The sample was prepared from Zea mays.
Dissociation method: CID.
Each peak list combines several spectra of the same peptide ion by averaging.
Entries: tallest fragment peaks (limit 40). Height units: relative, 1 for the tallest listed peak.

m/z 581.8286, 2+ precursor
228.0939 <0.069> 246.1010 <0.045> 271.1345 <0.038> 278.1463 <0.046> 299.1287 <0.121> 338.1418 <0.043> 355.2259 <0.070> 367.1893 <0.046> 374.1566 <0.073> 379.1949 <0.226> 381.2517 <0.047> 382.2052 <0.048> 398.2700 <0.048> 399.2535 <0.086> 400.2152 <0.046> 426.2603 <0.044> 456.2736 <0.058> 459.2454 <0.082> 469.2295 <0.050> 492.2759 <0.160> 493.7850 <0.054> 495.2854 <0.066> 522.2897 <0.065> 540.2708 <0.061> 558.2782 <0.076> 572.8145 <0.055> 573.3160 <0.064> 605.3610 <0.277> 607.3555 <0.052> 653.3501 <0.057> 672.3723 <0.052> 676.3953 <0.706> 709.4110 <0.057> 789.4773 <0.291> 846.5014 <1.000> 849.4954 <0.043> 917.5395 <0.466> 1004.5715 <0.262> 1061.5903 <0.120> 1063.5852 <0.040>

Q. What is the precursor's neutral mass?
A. M = (m/z − 1.00728) × 2 = 1161.643 Da.

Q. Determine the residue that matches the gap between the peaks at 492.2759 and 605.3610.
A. The residue mass of leucine or isoleucine (L/I) is 113.0841, which matches the gap of 113.0851.

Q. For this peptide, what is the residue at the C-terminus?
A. It is lysine (K).

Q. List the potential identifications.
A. TGSAGLALITMK
P(correct): 0.99
Other possibilities: none close

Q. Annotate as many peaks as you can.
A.
y2	278.1463
y3	379.1949
y4	492.2759
y5	605.3610
y6	676.3953
y7	789.4773
y8	846.5014
y9	917.5395
y10	1004.5715
y11	1061.5903
b3	246.1010
b5	374.1566
b7	558.2782
y10-H2O++	493.7850
y11-H2O++	522.2897
b3-H2O	228.0939
b4-H2O	299.1287
b6-H2O	469.2295
b7-H2O	540.2708
b8-H2O	653.3501
precursor-H2O++	572.8145
precursor-NH3++	573.3160
internal-GLAL	355.2259
internal-ALIT	399.2535

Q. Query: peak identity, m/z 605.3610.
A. Ion y5 is the peak at m/z 605.3610: the last 5 residues (LITMK), charge 1+.

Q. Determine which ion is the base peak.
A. m/z: 846.5014 | Ion: y8 | Description: the last 8 residues (GLALITMK), charge 1+

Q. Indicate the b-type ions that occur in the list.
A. b3, b5 and b7.

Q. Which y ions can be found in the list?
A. y2, y3, y4, y5, y6, y7, y8, y9, y10 and y11.